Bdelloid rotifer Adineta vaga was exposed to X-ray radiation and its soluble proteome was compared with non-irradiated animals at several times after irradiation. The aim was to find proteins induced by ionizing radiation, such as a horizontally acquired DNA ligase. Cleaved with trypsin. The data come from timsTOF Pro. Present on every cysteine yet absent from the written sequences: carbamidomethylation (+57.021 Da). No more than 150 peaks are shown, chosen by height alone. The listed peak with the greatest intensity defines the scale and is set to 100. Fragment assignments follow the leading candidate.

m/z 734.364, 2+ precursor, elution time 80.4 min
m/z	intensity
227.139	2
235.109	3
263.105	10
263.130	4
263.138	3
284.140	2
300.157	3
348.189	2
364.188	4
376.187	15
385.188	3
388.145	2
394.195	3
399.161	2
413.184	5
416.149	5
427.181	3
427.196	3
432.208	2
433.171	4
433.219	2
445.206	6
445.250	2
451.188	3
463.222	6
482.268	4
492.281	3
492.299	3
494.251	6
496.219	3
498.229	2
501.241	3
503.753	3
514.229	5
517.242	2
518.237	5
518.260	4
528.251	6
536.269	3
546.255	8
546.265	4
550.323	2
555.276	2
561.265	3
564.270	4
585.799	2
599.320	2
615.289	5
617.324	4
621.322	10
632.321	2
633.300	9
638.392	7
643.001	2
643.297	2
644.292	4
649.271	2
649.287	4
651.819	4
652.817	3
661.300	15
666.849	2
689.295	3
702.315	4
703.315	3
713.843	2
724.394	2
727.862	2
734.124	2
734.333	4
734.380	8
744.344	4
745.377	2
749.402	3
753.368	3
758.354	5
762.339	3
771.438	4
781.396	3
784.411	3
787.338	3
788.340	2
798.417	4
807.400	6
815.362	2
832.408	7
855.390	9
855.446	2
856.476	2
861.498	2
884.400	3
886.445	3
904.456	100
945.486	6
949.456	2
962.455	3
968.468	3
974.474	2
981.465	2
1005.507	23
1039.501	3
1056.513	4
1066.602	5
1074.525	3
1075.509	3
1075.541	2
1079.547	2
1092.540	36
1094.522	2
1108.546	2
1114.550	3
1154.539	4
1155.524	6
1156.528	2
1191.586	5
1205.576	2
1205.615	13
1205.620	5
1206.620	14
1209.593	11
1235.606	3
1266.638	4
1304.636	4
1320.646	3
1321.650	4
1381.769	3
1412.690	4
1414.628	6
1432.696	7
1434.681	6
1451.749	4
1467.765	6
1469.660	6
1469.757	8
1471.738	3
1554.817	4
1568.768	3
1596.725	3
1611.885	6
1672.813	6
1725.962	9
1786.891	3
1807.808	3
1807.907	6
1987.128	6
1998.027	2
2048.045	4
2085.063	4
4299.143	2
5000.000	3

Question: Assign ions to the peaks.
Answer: 492.281 y4; 621.322 y5 +E; 807.400 y6 +W; 904.456 y7 +P; 1005.507 y8 +T; 1092.540 y9 +S; 1205.620 y10 +L; 1320.646 y11 +D; 263.105 b2 +FD; 376.187 b3 +L; 463.222 b4 +S; 564.270 b5 +T; 227.139 y2-NH3; 886.445 y7-H2O; 494.251 y8-H2O++; 1074.525 y9-H2O; 1075.509 y9-NH3; 651.819 y11-H2O++; 445.206 b4-H2O; 546.255 b5-H2O; 643.297 b6-H2O; 235.109 a2; 348.189 a3; 536.269 a5; 385.188 TPW internal; 413.184 PWE internal; 514.229 TPWE internal; 661.300 PWETF internal; 758.354 PWETFP internal; 1321.650 y11 M+1

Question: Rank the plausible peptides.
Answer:
* FDLSTPWETFPK - secure, 99%